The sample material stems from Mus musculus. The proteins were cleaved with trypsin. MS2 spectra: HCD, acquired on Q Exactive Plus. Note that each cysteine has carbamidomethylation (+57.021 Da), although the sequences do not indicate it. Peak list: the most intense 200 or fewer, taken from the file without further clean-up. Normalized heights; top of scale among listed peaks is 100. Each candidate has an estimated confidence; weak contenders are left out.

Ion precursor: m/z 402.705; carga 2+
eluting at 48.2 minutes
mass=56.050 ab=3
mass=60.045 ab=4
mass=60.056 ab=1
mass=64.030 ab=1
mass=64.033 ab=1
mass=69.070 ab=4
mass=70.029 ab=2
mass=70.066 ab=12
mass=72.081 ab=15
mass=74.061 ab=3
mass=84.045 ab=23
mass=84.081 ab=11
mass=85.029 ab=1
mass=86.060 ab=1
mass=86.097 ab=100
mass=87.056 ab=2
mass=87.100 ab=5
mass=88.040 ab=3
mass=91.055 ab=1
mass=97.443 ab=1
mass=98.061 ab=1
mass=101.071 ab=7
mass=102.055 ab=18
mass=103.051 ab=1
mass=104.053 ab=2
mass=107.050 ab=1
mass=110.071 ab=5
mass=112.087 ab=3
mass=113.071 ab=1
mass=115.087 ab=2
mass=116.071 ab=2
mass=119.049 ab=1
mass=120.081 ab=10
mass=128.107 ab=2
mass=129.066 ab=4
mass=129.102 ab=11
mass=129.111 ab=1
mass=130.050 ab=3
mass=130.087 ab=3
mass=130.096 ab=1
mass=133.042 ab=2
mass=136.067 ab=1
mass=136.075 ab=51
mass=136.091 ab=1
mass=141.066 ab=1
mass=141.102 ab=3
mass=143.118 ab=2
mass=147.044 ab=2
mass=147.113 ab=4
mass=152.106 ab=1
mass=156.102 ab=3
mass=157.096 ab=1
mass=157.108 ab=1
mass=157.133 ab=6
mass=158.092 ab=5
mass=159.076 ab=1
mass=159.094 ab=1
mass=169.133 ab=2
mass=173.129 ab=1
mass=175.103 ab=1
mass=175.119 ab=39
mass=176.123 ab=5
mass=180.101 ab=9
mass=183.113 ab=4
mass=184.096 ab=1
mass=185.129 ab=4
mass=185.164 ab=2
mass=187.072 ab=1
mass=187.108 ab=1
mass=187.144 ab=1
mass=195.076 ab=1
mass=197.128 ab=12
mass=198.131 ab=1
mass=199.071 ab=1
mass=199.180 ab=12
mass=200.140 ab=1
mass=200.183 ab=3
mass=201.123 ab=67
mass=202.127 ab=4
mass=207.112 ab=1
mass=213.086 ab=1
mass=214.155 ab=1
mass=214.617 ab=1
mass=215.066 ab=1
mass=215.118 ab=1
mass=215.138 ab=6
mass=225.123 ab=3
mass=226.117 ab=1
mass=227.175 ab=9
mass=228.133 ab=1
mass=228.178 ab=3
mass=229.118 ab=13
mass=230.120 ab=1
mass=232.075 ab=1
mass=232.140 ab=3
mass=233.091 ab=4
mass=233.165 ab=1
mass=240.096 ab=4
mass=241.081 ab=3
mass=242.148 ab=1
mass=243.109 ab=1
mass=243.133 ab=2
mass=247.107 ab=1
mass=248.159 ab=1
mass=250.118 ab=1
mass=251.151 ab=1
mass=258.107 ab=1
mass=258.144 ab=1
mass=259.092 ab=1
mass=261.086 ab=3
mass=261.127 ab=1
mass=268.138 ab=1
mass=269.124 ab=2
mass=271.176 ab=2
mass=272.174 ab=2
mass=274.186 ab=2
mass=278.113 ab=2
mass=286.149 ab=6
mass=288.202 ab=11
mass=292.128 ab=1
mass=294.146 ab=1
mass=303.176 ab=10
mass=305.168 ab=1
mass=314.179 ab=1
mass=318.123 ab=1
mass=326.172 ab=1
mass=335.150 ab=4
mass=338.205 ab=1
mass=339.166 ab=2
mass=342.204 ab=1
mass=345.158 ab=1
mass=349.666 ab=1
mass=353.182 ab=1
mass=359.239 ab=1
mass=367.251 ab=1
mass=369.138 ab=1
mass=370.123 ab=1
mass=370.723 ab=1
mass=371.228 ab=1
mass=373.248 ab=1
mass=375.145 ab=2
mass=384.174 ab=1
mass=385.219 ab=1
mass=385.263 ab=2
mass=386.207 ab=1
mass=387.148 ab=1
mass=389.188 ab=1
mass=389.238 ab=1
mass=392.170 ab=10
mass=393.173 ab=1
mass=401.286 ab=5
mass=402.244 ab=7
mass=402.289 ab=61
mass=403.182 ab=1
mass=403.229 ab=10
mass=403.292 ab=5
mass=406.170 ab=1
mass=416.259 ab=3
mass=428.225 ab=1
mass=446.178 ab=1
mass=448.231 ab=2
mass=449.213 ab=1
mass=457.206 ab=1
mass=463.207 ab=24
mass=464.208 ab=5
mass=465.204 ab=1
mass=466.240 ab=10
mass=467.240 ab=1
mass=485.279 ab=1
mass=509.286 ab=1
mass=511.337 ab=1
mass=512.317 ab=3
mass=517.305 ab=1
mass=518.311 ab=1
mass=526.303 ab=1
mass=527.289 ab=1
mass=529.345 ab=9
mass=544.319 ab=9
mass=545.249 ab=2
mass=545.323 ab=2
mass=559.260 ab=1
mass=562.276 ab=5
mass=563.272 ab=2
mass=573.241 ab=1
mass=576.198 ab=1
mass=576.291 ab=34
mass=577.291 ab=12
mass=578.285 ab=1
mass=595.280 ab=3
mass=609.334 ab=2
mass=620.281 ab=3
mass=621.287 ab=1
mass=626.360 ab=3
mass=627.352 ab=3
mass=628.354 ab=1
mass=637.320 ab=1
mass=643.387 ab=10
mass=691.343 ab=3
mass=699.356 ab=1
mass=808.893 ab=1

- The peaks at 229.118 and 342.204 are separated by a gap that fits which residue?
  Taking the difference yields 113.086, in agreement with leucine or isoleucine (L/I), residue mass 113.084.

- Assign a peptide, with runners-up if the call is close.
  DILACGR
Posterior probability: 95%

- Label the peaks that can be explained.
  imm L/I (86.10) | imm L/I isotope (87.10) | a1 (88.04) | imm R-NH3 (112.09) | imm R (129.11) | imm C(cam) (133.04) | y1-H2O (157.11) | int(LA-CO) (157.13) | y1-NH3 (158.09) | y1-NH3 isotope (159.09) | y1 (175.12) | y1 isotope (176.12) | int(LA) (185.13) | int(IL-CO) (199.18) | int(IL-CO) isotope (200.18) | a2 (201.12) | a2 isotope (202.13) | int(IL) (227.18) | int(IL) isotope (228.18) | b2 (229.12) | b2 isotope (230.12) | int(AC) (232.08) | y2 (232.14) | b3 (342.20) | int(LAC) (345.16) | y3-NH3 (375.15) | y3 (392.17) | y3 isotope (393.17) | y4-NH3 (446.18) | y4 (463.21) | y4 isotope (464.21) | y5-NH3 (559.26) | y5 (576.29) | y5 isotope (577.29)